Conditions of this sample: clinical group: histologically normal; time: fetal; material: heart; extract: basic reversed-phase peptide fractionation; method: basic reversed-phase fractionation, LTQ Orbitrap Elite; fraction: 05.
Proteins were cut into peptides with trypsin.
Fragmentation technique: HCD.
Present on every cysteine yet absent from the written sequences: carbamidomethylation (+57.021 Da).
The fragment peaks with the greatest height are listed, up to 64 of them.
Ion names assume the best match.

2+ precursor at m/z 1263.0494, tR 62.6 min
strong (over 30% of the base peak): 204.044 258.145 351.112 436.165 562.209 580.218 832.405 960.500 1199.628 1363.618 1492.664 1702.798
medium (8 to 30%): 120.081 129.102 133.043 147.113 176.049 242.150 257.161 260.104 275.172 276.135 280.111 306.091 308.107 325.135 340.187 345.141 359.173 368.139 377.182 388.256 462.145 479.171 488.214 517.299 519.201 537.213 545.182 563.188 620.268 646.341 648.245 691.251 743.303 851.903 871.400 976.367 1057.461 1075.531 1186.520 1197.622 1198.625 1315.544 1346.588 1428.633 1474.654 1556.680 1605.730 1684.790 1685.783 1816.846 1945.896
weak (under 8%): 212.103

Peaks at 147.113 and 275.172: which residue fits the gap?
A gap of 128.059 fits glutamine (Q), residue mass 128.059.

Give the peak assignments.
y1 = 147.113, y2 = 275.172, y3 = 388.256, y4 = 517.299, y5 = 646.341, y7 = 832.405, y8 = 960.500, y9 = 1075.531, y11 = 1363.618, y12 = 1492.664, y14 = 1702.798, y14^2 = 851.903, y15 = 1816.846, y16 = 1945.896, b1 = 204.044, b2 = 351.112, b3 = 479.171, b4 = 580.218, y1-18 = 129.102, y2-18 = 257.161, y2-17 = 258.145, y11-17 = 1346.588, y12-18 = 1474.654, y14-18 = 1684.790, y14-17 = 1685.783, b3-17 = 462.145, b4-18 = 562.209, b4-17 = 563.188, b5-18 = 691.251, a1 = 176.049, int NP = 212.103, int LQ = 242.150, int FQ = 276.135, int PLE = 340.187, int TEN = 345.141, int FQT-18 = 359.173, int FQT = 377.182, int PLECQD = 743.303, immonium F = 120.081, immonium C(cam) = 133.043

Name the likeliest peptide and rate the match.
(+43.01)-CFQTENPLECQDKGEEELQK [confident]

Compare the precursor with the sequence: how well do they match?
A theoretical m/z of 1263.0496 puts the error at -0.1 ppm.